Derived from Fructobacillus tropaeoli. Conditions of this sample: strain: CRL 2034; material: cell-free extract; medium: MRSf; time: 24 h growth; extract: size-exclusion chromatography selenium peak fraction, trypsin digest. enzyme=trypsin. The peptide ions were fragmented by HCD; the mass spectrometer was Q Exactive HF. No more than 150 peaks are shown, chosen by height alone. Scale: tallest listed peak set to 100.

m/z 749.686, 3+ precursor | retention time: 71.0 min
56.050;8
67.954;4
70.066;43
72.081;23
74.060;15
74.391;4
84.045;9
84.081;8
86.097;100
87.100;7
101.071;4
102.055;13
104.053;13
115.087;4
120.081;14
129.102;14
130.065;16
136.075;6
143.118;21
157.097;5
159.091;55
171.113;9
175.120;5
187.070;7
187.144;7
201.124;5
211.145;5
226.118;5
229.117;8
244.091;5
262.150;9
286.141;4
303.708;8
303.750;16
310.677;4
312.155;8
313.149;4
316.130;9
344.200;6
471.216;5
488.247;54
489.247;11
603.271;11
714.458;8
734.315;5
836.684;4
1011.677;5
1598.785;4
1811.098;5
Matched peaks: 175.120 -> y(1) +R, 262.150 -> y(2) +S, 488.247 -> y(4) +PE, 603.271 -> y(5) +D, 734.315 -> y(6) +M, 171.113 -> b(2) +GL, 471.216 -> y(4)-NH3, 143.118 -> a(2), 187.070 -> internal GE, 211.145 -> internal PL, 316.130 -> internal WE, 70.066 -> P immonium, 74.060 -> T immonium, 84.045 -> E-H2O immonium, 86.097 -> L/I immonium, 102.055 -> E immonium, 104.053 -> M immonium, 159.091 -> W immonium, 87.100 -> L/I immonium 13C, 489.247 -> y(4) 13C
Best candidate: GLGEMNAPLLWETTMDPESR (confidence 90%)
Elemental formula: C96H151N25O33S2
Calculated monoisotopic mass: 2246.0348 Da
Share of listed intensity explained: 65%
Protein's organism: Fructobacillus tropaeoli
Precursor neutral mass: 2246.036 Da
Residues whose order the peaks leave open: G1-L2, G3-T14, P17-E18